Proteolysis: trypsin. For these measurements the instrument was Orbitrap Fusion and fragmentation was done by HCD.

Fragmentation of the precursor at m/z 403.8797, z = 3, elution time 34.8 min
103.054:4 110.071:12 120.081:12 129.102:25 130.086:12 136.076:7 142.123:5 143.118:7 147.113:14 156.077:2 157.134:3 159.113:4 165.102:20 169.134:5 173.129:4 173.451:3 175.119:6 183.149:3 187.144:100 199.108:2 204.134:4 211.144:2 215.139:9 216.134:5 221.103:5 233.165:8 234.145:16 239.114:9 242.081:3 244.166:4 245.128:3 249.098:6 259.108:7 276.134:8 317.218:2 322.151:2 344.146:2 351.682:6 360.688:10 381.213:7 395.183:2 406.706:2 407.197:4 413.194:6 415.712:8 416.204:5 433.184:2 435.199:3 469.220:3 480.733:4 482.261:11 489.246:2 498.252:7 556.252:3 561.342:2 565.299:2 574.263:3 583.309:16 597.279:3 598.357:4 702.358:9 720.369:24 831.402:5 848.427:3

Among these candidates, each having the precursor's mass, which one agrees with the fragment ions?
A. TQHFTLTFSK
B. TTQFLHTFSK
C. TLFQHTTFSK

The answer is TLFQHTTFSK, option C. Per candidate, the matched b and y ions number 4 for A, 4 for B and 10 for C.

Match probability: 99%
Assigned peaks: y1+ +K at 147.113, y2+ +S at 234.145, y3+ +F at 381.213, y4+ +T at 482.261, y5+ +T at 583.309, y6+ +H at 720.369, y6++ at 360.688, y7+ +Q at 848.427, y8++ +F at 498.252, b2+ +TL at 215.139, y1-H2O+ at 129.102, y1-NH3+ at 130.086, y2-H2O+ at 216.134, y5-H2O+ at 565.299, y6-H2O+ at 702.358, y6-H2O++ at 351.682, y7-NH3+ at 831.402, y7-H2O++ at 415.712, y7-NH3++ at 416.204, y8-H2O++ at 489.246, a2+ at 187.144, internal HT-H2O at 221.103, internal HT at 239.114, internal FQ at 276.134, internal FQH at 413.194, imm H at 110.071, imm F at 120.081